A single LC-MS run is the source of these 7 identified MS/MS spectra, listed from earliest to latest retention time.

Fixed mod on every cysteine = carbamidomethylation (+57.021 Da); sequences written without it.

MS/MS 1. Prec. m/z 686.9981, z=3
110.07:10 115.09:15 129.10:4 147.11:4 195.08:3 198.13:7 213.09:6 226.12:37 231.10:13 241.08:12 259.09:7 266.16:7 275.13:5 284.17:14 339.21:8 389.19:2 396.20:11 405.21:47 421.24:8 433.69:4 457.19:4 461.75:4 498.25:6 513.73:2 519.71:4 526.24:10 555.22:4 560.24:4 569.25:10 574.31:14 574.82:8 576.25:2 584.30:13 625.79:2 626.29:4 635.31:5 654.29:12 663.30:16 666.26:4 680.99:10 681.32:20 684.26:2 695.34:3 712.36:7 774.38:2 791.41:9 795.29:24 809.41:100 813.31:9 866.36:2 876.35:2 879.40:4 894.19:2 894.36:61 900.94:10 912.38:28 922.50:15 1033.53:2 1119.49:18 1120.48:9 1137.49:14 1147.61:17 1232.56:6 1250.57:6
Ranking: {"EEGSGSHEVPQLPQYHHK": 0.99}
Peak identities:
ion	m/z
y1	147.11
y2	284.17
y3	421.24
y4	584.30
y5	712.36
y6	809.41
y6^2	405.21
y7	922.50
y7^2	461.75
y9	1147.61
y9^2	574.31
y16^2	900.94
b2	259.09
b7	684.26
b8	813.31
b9	912.38
b11	1137.49
b11^2	569.25
b12	1250.57
b12^2	625.79
y1-H2O	129.10
y2-H2O	266.16
y5-NH3	695.34
y8-NH3	1033.53
y13-H2O^2	791.41
b2-H2O	241.08
b7-H2O	666.26
b8-H2O	795.29
b9-H2O	894.36
b11-H2O	1119.49
b11-NH3	1120.48
b11-H2O^2	560.24
b12-H2O	1232.56
b16-H2O^2	879.40
a2	231.10
parent-H2O^3	680.99
parent-NH3^3	681.32
int PQ-CO	198.13
int PQ	226.12
int HH	275.13
int PQL	339.21
int PQY	389.19
int PQYH	526.24
int PQYHH	663.30
immonium H	110.07

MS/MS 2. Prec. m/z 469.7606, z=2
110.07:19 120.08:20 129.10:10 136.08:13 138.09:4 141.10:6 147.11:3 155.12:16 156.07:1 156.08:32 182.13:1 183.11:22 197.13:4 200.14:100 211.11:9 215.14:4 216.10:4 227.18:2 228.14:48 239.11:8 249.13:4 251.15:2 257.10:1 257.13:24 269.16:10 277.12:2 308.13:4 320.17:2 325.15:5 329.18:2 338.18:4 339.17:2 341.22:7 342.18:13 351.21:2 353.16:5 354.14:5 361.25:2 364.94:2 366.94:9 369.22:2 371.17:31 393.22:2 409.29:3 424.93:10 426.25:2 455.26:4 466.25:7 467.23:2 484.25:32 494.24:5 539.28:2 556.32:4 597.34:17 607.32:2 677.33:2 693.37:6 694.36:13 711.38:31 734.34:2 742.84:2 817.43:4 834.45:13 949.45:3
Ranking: {"NLNIINTH": 0.99}
Peak identities:
ion	m/z
y1	156.08
y2	257.13
y3	371.17
y4	484.25
y5	597.34
y6	711.38
b2	228.14
b3	342.18
b4	455.26
y2-H2O	239.11
y3-H2O	353.16
y3-NH3	354.14
y4-H2O	466.25
y4-NH3	467.23
y6-H2O	693.37
y6-NH3	694.36
b2-NH3	211.11
b3-NH3	325.15
a2	200.14
int NT	216.10
int II	227.18
int INT	329.18
int LNI	341.22
immonium H	110.07

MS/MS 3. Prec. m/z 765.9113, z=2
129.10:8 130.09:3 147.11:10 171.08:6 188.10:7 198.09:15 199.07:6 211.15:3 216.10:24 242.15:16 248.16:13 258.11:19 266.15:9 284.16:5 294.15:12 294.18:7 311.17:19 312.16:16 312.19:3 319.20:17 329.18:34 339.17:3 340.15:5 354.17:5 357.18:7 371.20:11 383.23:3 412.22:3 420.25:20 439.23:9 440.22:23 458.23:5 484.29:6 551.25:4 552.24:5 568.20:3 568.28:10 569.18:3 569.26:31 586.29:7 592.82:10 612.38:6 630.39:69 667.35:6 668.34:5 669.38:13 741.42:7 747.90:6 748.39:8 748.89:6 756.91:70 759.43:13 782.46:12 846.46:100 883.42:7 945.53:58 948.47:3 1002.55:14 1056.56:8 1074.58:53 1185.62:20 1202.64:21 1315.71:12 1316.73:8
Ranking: {"QSLQEVSEPLTATK": 0.99}
Peak identities:
ion	m/z
y1	147.11
y2	248.16
y3	319.20
y4	420.25
y6	630.39
y7	759.43
y8	846.46
y9	945.53
y10	1074.58
y11	1202.64
b2	216.10
b3	329.18
b5	586.29
y1-H2O	129.10
y1-NH3	130.09
y6-H2O	612.38
y7-H2O	741.42
y10-H2O	1056.56
y11-NH3	1185.62
y11-H2O^2	592.82
b2-H2O	198.09
b2-NH3	199.07
b3-H2O	311.17
b3-NH3	312.16
b4-H2O	439.23
b4-NH3	440.22
b5-H2O	568.28
b5-NH3	569.26
b6-H2O	667.35
b6-NH3	668.34
b8-H2O	883.42
a2	188.10
parent-H2O^2	756.91
int PL	211.15
int LQ	242.15
int QE	258.11
int PLT-H2O	294.18
int PLT	312.19
int QEV-H2O	339.17
int QEV	357.18
int LQE	371.20
int PLTA	383.23
int SLQE	458.23

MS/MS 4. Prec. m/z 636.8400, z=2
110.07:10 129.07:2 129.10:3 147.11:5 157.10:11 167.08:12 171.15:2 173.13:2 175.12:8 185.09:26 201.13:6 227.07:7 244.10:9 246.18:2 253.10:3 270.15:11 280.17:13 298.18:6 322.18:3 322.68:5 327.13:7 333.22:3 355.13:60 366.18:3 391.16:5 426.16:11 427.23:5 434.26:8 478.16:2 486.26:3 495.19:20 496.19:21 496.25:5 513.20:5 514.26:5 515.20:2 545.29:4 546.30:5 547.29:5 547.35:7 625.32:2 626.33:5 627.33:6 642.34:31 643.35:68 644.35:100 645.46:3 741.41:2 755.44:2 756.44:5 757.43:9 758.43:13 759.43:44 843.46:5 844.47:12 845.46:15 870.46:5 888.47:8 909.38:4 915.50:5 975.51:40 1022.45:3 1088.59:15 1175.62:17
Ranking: {"PSISEPDLTSVK": 0.99}
Peak identities:
ion	m/z
y1	147.11
y2	246.18
y3	333.22
y4	434.26
y5	547.35
y7	759.43
y8	888.47
y9	975.51
y10	1088.59
y11	1175.62
b2	185.09
b3	298.18
b5	514.26
y1-H2O	129.10
y7-H2O	741.41
y8-H2O	870.46
b2-H2O	167.08
b3-H2O	280.17
b5-H2O	496.25
a2	157.10
a5	486.26
int ISEP	427.23

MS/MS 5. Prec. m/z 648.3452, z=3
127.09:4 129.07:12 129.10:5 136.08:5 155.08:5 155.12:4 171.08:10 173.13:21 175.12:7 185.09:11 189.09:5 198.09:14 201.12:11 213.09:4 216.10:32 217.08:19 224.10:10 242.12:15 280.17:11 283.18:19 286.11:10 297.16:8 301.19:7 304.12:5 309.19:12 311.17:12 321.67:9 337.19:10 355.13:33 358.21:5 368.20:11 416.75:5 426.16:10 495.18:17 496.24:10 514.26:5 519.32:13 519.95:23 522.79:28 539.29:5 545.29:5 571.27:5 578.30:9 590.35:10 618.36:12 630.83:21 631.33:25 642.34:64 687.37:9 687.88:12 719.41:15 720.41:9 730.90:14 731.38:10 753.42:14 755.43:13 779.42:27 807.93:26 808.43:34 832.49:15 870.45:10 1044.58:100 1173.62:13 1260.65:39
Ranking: {"GASLGPSISEPDLTSVKER": 0.99}
Peak identities:
ion	m/z
y1	175.12
y5	618.36
y6	719.41
y7	832.49
y7^2	416.75
y9	1044.58
y9^2	522.79
y10	1173.62
y11	1260.65
y11^2	630.83
y12^2	687.37
y14^2	779.42
y15^2	807.93
b2	129.07
b3	216.10
y10-H2O^2	578.30
b3-H2O	198.09
b4-H2O	311.17
b5-H2O	368.20
parent-H2O^3	642.34
int GP-CO	127.09
int GP	155.08
int TS-H2O	171.08
int SL-CO	173.13
int PS	185.09
int TS	189.09
int SL	201.12
int PD	213.09
int SE	217.08
int GPS-H2O	224.10
int GPS	242.12
y11^2+i	631.33
y12^2+i	687.88
y15^2+i	808.43

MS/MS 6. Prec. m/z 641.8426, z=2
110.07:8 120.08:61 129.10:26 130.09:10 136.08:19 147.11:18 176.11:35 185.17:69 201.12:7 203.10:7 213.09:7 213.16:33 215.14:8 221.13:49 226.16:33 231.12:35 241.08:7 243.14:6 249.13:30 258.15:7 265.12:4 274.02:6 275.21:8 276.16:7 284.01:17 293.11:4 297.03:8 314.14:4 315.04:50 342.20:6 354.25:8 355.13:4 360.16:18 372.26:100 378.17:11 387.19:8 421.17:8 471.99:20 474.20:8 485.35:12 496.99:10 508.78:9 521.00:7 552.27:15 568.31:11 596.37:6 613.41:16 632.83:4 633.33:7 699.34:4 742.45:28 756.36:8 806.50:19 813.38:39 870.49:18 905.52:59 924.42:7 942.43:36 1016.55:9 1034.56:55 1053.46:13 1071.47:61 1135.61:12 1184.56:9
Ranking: {"FTEYEQIPKK": 0.99}
Peak identities:
ion	m/z
y1	147.11
y2	275.21
y3	372.26
y4	485.35
y5	613.41
y6	742.45
y7	905.52
y8	1034.56
y9	1135.61
y9^2	568.31
b2	249.13
b3	378.17
y1-H2O	129.10
y1-NH3	130.09
y3-H2O	354.25
y8-H2O	1016.55
y8-H2O^2	508.78
b2-H2O	231.12
b3-H2O	360.16
a2	221.13
parent-H2O^2	632.83
parent-NH3^2	633.33
int PK	226.16
int EY-CO	265.12
int EY	293.11
int YEQ	421.17
immonium F	120.08
immonium Y	136.08

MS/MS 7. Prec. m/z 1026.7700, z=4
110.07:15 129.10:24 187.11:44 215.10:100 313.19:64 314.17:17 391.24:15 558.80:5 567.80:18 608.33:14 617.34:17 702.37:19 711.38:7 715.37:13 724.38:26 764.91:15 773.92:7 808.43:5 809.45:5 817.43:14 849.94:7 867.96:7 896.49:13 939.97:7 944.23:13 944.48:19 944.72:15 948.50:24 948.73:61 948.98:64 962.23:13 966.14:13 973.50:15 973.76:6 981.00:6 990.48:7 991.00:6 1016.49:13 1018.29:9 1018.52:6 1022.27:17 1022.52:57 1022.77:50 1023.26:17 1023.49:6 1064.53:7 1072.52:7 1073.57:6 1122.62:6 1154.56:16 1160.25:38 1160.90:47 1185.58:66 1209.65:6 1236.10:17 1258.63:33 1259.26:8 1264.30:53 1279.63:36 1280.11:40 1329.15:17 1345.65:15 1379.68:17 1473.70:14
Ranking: {"N[Deamidated]VVPSKPGASAISHTVSTPELANMQLQGSHNYSTAHMLK": 0.90}
Peak identities:
ion	m/z
y3	391.24
y9	1064.53
y12	1345.65
y13	1473.70
y19^2	1072.52
y21^2	1185.58
y22^2	1236.10
y23^2	1279.63
y24^2	1329.15
y25^2	1379.68
y33^3	1160.25
y36^3	1264.30
b2	215.10
b3	314.17
b12	1122.62
b13	1209.65
b15^2	724.38
b16^2	773.92
b17^2	817.43
b18^2	867.96
b20^2	981.00
y1-H2O	129.10
b15-H2O^2	715.37
b16-H2O^2	764.91
b17-H2O^2	808.43
a2	187.11
parent-H2O^4	1022.27
parent-NH3^4	1022.52
int PSK	313.19
immonium H	110.07
parent-NH3^4+i	1022.77

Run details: The sample analysed here came from Homo sapiens. Precursor fragmentation: HCD.